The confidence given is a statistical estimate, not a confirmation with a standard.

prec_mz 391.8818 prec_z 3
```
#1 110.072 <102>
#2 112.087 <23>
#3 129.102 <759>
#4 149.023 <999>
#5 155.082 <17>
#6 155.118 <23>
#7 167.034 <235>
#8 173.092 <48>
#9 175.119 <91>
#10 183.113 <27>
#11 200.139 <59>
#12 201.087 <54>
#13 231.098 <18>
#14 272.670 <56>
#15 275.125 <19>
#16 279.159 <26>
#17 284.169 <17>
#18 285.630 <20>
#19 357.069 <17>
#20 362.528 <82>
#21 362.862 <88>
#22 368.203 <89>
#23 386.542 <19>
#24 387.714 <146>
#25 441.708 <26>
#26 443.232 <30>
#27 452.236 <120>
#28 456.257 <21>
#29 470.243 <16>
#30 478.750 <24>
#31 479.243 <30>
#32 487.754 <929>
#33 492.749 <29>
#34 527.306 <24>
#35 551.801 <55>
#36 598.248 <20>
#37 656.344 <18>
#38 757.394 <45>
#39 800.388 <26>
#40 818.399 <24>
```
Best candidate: AKAETENVRR (confident)
Modifications: none; Monoisotopic mass: 1172.6262 Da; Cleavages seen: 6 of 9; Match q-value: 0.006; Protein's organism: Burkholderia thailandensis; Measured neutral mass: 1172.624 Da
Ions assigned:
* 112.087 = immonium R-NH3
* 175.119 = y1
* 183.113 = b2-NH3
* 200.139 = b2
* 272.670 = y4++
* 368.203 = y9+++
* 387.714 = y6++
* 443.232 = y7-H2O++
* 452.236 = y7++
* 478.750 = y8-H2O++
* 479.243 = y8-NH3++
* 487.754 = y8++
* 527.306 = y4-NH3
* 551.801 = y9++
* 656.344 = y5-NH3
* 757.394 = y6-NH3

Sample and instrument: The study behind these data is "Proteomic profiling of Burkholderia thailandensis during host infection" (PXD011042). Species listed for the study: Homo sapiens and Burkholderia thailandensis. Click reaction with biotin-alkyne and streptavidin enrichment; short SDS-PAGE lane cut into 10 bands, in-gel trypsin digestion; nanoLC C18 coupled to Q Exactive, data-dependent top-15, label-free spectral counting. The sample: extract: total lysate (input); fraction: gel band 9. The peptides come from proteins digested with trypsin. Spectrometer: Q Exactive.